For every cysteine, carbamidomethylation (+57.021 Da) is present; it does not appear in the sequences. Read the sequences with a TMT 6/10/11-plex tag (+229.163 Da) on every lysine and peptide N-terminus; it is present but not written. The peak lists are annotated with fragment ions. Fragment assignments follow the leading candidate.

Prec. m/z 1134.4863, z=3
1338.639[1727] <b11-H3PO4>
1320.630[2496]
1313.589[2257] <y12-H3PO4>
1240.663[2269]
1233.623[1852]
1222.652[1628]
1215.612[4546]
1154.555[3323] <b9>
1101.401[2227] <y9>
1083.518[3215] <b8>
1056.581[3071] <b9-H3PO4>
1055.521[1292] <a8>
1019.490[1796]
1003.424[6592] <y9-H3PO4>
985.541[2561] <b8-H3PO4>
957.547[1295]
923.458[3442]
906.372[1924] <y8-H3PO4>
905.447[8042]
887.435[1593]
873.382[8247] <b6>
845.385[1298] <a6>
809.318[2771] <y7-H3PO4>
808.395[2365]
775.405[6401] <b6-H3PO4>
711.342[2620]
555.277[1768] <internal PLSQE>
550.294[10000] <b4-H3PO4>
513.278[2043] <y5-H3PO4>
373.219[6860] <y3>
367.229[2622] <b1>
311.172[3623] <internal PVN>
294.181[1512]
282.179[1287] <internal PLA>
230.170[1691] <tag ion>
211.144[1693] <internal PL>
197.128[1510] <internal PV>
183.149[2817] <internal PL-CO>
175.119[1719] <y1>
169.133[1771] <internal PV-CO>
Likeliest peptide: HGGS(+79.97)PQPLATT(+79.97)PLSQEPVNPPS(+79.97)EAS(+79.97)PTR
Reliability: likely, 70%
Competing matches: HGGS(+79.97)PQPLAT(+79.97)TPLSQEPVNPPS(+79.97)EAS(+79.97)PTR, long shot, 10%; HGGS(+79.97)PQPLATTPLS(+79.97)QEPVNPPS(+79.97)EAS(+79.97)PTR, long shot, 10%
Positional isomers that this scan does not fully resolve.
Organism: Homo sapiens | Measured neutral mass: 3400.437 Da

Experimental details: Origin (species): Homo sapiens. Sample details: strain: SPC2 induced pluripotent stem cell line; material: iPSC-derived alveolar epithelial type 2 cells; time: day 113 of differentiation; medium: CK+DCI medium, 3D Matrigel alveolospheres. Digest: trypsin. Data were collected on Q Exactive HF-X. Fragment peaks have been charge-reduced to 1+ wherever their charge could be determined.